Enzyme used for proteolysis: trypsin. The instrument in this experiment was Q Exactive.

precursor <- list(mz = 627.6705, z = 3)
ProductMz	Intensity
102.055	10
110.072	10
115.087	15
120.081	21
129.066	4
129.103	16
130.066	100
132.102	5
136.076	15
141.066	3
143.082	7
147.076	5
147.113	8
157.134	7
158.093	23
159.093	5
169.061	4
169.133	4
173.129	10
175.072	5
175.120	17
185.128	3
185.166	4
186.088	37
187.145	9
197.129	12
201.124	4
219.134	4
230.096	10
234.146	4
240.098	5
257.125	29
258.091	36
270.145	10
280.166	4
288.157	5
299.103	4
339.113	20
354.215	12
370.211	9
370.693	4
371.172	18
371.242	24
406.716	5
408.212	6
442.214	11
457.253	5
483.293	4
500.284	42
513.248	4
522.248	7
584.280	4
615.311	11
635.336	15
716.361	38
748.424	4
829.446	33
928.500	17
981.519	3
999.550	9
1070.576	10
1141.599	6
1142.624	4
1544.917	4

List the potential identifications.
  NAALPC[Carbamidomethyl]IAAAVLTDEPVR	near certain, 99%

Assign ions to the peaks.
175.120: y1 +R
371.242: y3 +PV
500.284: y4 +E
615.311: y5 +D
716.361: y6 +T
829.446: y7 +L
999.550: y9 +AV
1070.576: y10 +A
186.088: b2 +NA
257.125: b3 +A
370.211: b4 +L
354.215: y3-NH3
406.716: y7-NH3++
169.061: b2-NH3
240.098: b3-NH3
158.093: a2
115.087: internal AA-CO
143.082: internal AA
157.134: internal AL-CO
169.133: internal PV-CO
185.128: internal AL
197.129: internal PV
230.096: internal PC[Carbamidomethyl]-CO
258.091: internal PC[Carbamidomethyl]
442.214: internal ALPC[Carbamidomethyl]
513.248: internal PC[Carbamidomethyl]IAA
102.055: imm(E)

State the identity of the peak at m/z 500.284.
m/z 500.284 is assigned as y4, that is, the last 4 residues (EPVR), charge 1+.

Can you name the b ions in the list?
b2, b3 and b4.